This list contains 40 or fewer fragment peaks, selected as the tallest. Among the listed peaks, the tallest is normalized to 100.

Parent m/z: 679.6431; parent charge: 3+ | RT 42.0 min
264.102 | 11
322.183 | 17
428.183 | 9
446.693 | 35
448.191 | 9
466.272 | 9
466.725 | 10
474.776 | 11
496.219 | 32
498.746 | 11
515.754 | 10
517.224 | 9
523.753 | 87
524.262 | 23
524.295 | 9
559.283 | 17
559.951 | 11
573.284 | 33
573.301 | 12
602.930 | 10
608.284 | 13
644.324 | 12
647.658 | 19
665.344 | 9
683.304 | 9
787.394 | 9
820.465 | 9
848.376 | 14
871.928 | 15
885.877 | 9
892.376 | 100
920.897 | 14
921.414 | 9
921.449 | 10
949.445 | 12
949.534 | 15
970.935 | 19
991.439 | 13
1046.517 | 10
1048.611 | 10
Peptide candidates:
  PVLGRES(ph)VQVPDDQDFR [fairly confident, 85%]
Elemental formula: C84H134N25O32P
Theoretical neutral mass: 2035.9364 Da
Precursor mass error: -14.2 ppm
Matched intensity: 56%
Cleavages seen: 4 of 16
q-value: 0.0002
Protein match: START domain-containing protein 10 (STARD10, Q9Y365)
Location: 15-31
Explained peaks: y7 (892.376), b9++ (523.753), y7++ (446.693), b10++ (573.284), y8++ (496.219), y2 (322.183), y15-H3PO4++ (871.928), y15++ (920.897), y8 (991.439), b9-H3PO4++ (474.776), b9 (1046.517), y16-H3PO4++ (921.449), b10-H3PO4++ (524.295), b8-H3PO4 (820.465)

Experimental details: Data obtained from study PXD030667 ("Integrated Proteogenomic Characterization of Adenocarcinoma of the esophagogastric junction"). The material is from Homo sapiens. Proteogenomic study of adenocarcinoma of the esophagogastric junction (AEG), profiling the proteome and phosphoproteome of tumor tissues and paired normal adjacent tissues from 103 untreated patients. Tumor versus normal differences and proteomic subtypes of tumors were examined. Cleaved with trypsin. Instrument = autoflex.